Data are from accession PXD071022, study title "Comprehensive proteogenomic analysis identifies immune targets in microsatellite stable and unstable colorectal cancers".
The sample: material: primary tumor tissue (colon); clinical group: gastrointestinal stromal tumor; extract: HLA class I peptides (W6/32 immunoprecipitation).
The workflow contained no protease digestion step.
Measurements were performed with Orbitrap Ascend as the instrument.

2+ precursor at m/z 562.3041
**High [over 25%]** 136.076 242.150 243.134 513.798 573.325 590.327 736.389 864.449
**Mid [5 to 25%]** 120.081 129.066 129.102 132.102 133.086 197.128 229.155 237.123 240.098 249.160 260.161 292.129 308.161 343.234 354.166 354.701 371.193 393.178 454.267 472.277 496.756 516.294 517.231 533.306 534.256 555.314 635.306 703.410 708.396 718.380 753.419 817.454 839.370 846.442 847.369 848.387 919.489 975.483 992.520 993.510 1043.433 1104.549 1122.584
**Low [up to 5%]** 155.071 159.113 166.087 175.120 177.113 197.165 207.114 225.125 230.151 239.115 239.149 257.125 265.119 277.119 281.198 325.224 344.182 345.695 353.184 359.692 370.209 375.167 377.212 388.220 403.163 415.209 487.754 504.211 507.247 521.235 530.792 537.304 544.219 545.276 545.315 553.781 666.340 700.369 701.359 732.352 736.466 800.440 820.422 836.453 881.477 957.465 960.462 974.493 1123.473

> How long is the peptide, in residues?
It contains 9 residues.

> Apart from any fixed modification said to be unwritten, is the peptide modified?
None to report.

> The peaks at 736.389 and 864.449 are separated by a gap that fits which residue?
The gap amounts to 128.060; the matching residue is glutamine (Q) at residue mass 128.059.

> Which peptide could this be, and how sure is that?
KTLETYQQL [very high, 99%]

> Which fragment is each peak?
864.449 = b7; 736.389 = b6; 136.076 = imm. Y; 243.134 = y2-NH3; 242.150 = y2-H2O; 573.325 = b5; 718.380 = b6-H2O; 846.442 = b7-H2O; 555.314 = b5-H2O; 472.277 = b4; 260.161 = y2; 371.193 = y3-NH3; 132.102 = y1; 292.129 = int YQ; 975.483 = b8-NH3; 237.123 = int TY-CO; 708.396 = a6; 534.256 = y4-NH3; 496.756 = b8²⁺; 393.178 = int TYQ; 635.306 = y5-NH3; 343.234 = b3; 454.267 = b4-H2O; 370.209 = y3-H2O; 388.220 = y3; 344.182 = int TLE; 257.125 = int QQ; 265.119 = int TY; 974.493 = b8-H2O; 521.235 = int TYQQ; 325.224 = b3-H2O; 836.453 = a7; 507.247 = int LETY; 230.151 = b2; 487.754 = b8-H2O²⁺; 359.692 = b6-H2O²⁺; 375.167 = int TYQ-H2O

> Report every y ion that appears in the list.
y1, y2 and y3.

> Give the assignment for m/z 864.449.
m/z 864.449 is assigned as b7, that is, the first 7 residues (KTLETYQ), charge 1+.

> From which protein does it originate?
Ras GTPase-activating-like protein IQGAP2 (IQGAP2, Q13576), residues 880 to 888.

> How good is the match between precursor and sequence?
The calculated m/z comes out at 562.3033, for an error of +1.4 ppm.